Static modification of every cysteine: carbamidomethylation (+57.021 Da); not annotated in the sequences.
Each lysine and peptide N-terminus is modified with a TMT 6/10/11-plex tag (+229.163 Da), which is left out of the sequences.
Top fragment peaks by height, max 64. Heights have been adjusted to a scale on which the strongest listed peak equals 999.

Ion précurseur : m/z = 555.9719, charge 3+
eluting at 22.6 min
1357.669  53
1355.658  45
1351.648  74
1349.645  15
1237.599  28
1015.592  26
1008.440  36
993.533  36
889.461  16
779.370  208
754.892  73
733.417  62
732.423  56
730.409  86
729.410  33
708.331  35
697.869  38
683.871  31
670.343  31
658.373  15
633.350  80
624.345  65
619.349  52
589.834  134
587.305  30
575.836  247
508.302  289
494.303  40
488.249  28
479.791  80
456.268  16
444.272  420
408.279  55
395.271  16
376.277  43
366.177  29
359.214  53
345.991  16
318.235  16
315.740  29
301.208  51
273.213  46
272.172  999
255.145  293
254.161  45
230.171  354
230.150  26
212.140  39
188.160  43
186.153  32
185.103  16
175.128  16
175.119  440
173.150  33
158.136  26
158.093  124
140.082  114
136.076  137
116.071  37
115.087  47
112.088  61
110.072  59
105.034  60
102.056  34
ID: AKNDAGYSEPR
Match probability: 99%
Calculated mass: 1664.8888 Da
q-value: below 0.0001
Protein: Titin (Ttn, A2ASS6)
Organism: Mus musculus
Measured neutral mass: 1664.894 Da
Order not fixed by the main ion series: N3-D4
Ion assignments:
m/z 102.056: imm(E)
m/z 112.088: imm(R-NH3)
m/z 136.076: imm(Y)
m/z 158.093: y(1)-NH3
m/z 175.119: y(1)
m/z 230.171: cleaved tag
m/z 254.161: y(2)-H2O
m/z 255.145: y(2)-NH3
m/z 272.172: y(2)
m/z 273.213: a(1)
m/z 301.208: b(1)
m/z 444.272: b(4)++
m/z 479.791: b(5)++
m/z 488.249: y(4)
m/z 508.302: b(6)++
m/z 589.834: b(7)++
m/z 624.345: b(8)-H2O++
m/z 633.350: b(8)++
m/z 658.373: internal-KNDA
m/z 697.869: b(9)++
m/z 708.331: y(6)
m/z 779.370: y(7)
m/z 1008.440: y(9)
m/z 1015.592: b(6)

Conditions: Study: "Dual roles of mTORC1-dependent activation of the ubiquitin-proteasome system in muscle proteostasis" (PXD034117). Source organism: Mus musculus. Conditions of this sample: material: skeletal muscle. Protease for the digest: trypsin. Note that the instrument was Q Exactive HF.